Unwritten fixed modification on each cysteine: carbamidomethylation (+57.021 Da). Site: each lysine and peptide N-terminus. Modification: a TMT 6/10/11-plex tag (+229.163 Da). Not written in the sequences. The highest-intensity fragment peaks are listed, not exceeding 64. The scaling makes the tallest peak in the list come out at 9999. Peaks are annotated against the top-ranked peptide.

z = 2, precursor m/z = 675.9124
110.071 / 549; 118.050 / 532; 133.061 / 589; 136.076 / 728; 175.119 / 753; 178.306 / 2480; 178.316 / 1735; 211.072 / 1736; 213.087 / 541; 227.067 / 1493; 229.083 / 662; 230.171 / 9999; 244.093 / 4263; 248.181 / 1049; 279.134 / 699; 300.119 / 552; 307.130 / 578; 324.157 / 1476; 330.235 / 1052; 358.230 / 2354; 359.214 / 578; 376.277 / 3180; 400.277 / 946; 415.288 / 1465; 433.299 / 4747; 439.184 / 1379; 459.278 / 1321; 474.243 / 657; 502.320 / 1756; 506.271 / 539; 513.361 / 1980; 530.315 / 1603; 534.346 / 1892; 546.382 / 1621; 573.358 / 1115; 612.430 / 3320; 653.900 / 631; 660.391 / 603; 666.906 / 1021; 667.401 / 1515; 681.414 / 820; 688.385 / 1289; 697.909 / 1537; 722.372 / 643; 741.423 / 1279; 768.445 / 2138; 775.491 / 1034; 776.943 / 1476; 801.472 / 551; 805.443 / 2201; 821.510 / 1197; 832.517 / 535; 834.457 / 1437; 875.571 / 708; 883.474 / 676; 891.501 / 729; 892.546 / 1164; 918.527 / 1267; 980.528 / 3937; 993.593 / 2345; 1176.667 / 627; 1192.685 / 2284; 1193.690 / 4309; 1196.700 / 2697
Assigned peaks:
376.277,y1 +K
433.299,y2 +G
546.382,y3 +L
821.510,y5 +FQ
892.546,y6 +A
993.593,y7 +T
358.230,b1 +Q
459.278,b2 +T
530.315,b3 +A
805.443,b5 +FQ
918.527,b6 +L
415.288,y2-18
330.235,a1
502.320,a3
666.906,parent-18(2+)
667.401,parent-17(2+)
230.171,cleaved tag
Match: QTAFQLGK
Conf.: 99%
Precursor error: +2.2 ppm; Bonds covered: 6 of 7; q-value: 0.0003; Neutral mass: 1349.810 Da

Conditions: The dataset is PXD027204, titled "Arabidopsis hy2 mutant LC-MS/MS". The biological source of the sample is Arabidopsis thaliana. The sample: strain: Col-4; material: seedlings; genotype: wild type; medium: half-strength Murashige and Skoog, 1% sucrose, agar; fraction: 5. Protease for the digest: trypsin. The fragmentation method was HCD, and the measurements were made on Orbitrap Fusion Lumos.